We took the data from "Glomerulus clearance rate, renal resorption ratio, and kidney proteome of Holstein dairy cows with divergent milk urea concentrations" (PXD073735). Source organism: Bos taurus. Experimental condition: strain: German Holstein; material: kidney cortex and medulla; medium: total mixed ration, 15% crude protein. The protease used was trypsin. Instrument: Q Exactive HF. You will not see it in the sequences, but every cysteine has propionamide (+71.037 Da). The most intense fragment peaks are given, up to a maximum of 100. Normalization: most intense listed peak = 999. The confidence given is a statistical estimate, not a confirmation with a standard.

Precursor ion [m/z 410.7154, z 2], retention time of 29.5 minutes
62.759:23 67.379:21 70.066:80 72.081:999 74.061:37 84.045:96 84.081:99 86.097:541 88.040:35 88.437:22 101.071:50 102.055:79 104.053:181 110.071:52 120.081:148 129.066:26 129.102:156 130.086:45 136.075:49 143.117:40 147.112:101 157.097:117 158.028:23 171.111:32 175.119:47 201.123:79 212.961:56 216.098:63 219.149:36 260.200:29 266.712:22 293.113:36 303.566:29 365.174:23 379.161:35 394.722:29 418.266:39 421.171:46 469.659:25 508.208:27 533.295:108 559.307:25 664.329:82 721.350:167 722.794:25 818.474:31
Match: VGMDGTLK 0.99
PTMs: none | Molecular formula: C34H61N9O12S | Mass error: +0.3 ppm | Cleavages seen: 6 of 7 | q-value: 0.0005 | From protein: Low-density lipoprotein receptor-related protein 2 (LRP2, F1N6H1) | Observed mass: 819.416 Da | Order not fixed by the main ion series: G5-T6
Fragment matches: 72.081 imm V; 74.061 imm T; 84.081 imm K-NH3; 86.097 imm L/I; 88.040 imm D; 104.053 imm M; 129.102 a2; 130.086 y1-NH3; 147.112 y1; 157.097 b2; 201.123 y4-NH3++; 260.200 y2; 418.266 y4; 533.295 y5; 664.329 y6; 721.350 y7